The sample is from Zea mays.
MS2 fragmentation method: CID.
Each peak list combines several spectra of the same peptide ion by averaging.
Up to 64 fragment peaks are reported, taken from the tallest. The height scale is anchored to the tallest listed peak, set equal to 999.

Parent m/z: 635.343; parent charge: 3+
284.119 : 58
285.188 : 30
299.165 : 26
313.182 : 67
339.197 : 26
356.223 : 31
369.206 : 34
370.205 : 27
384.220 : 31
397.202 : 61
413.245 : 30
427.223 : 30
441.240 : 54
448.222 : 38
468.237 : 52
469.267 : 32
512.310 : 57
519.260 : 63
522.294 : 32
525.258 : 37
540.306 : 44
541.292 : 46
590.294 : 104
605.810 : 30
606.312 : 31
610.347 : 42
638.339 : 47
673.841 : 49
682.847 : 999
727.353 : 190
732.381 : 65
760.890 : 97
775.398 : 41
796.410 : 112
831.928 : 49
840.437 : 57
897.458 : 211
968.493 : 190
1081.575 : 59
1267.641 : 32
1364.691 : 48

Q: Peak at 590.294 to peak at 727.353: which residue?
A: Between the peaks lies a gap of 137.059, matching histidine (H), for which the residue mass is 137.059.

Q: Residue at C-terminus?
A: Arginine (R).

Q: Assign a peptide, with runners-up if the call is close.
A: GALAAGVPGELAGLHAAWSR
Confidence: high, 99%

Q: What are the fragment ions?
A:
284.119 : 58 [PGE internal]
285.188 : 30 [a4]
299.165 : 26 [AAGV internal]
313.182 : 67 [b4]
339.197 : 26 [?]
356.223 : 31 [a5]
369.206 : 34 [?]
370.205 : 27 [?]
384.220 : 31 [b5]
397.202 : 61 [PGEL internal]
413.245 : 30 [a6]
427.223 : 30 [?]
441.240 : 54 [b6]
448.222 : 38 [y3]
468.237 : 52 [PGELA internal]
469.267 : 32 [?]
512.310 : 57 [a7]
519.260 : 63 [y4]
522.294 : 32 [b7-H2O]
525.258 : 37 [PGELAG internal]
540.306 : 44 [b7]
541.292 : 46 [y10²⁺]
590.294 : 104 [y5]
605.810 : 30 [y11²⁺]
606.312 : 31 [y11²⁺+i]
610.347 : 42 [?]
638.339 : 47 [?]
673.841 : 49 [y13-H2O²⁺]
682.847 : 999 [y13²⁺]
727.353 : 190 [y6]
732.381 : 65 [y14²⁺]
760.890 : 97 [y15²⁺]
775.398 : 41 [?]
796.410 : 112 [y16²⁺]
831.928 : 49 [y17²⁺]
840.437 : 57 [y7]
897.458 : 211 [y8]
968.493 : 190 [y9]
1081.575 : 59 [y10]
1267.641 : 32 [y12]
1364.691 : 48 [y13]

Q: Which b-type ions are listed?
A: b4, b5, b6 and b7.